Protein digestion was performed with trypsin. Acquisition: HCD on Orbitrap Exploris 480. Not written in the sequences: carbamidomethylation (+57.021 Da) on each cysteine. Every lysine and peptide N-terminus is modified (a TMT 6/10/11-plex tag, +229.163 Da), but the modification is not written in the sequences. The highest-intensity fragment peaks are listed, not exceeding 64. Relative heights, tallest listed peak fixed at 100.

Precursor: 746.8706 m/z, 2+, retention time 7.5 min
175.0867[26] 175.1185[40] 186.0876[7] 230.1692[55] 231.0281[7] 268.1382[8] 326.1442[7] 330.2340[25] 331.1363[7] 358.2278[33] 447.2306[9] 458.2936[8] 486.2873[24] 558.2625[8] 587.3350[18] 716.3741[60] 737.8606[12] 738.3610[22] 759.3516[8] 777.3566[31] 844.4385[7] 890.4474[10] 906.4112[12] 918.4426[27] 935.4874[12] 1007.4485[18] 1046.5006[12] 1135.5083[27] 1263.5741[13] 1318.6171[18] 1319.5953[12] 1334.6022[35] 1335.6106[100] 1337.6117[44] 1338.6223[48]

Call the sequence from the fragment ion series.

The precursor's neutral mass is 1491.727 Da, given m/z 746.8706 and charge 2+.

Beginning at water plus a proton (19.018), read the y ions from the C-terminus:
y1 175.1185: +156.1007 = R
y 447.2306: +272.1121 = an unresolved gap
y 777.3566: +330.1260 = an unresolved gap
y 906.4112: +129.0546 = E
y 1007.4485: +101.0373 = T
y 1135.5083: +128.0598 = Q
The gap from the last y ion to the whole peptide (MH+) is 357.23, which corresponds to Q with the terminal +229.16

b series, reading in from the N-terminus, initial value a proton (1.007):
b1 358.2278: +357.2205 = Q with the terminal +229.16
b2 486.2873: +128.0595 = Q
b3 587.3350: +101.0477 = T
b4 716.3741: +129.0391 = E
b 918.4426: +202.0685 = tentatively A + M, or D + S, order unknown
b 1046.5006: +128.0580 = Q
b 1318.6171: +272.1165 = an unresolved gap
MH+ - H2O - last b ion: 156.11 = R

From these steps alone: QQTE<202.0685>Q<272.1165>R.

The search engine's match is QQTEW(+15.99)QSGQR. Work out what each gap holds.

202.0685 Da is W(+15.99), whose residues add up to 202.074.
272.1165 Da is SGQ, whose residues add up to 272.112.
Calculated mass 1491.727 Da; observed 1491.727 Da.

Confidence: 90%
Fragment matches: 716.3741 (b4); 230.1692 (intact tag); 175.1185 (y1); 358.2278 (b1); 777.3566 (y6); 1135.5083 (y9); 918.4426 (b5); 330.2340 (a1); 486.2873 (b2); 738.3610 (p-NH3^2); 587.3350 (b3); 1318.6171 (b9); 1007.4485 (y8); 906.4112 (y7); 737.8606 (p-H2O^2); 1046.5006 (b6); 890.4474 (a5); 447.2306 (y4); 759.3516 (y6-H2O); 458.2936 (a2); 558.2625 (y5-NH3); 186.0876 (internal GQ); 331.1363 (internal W(+15.99)Q)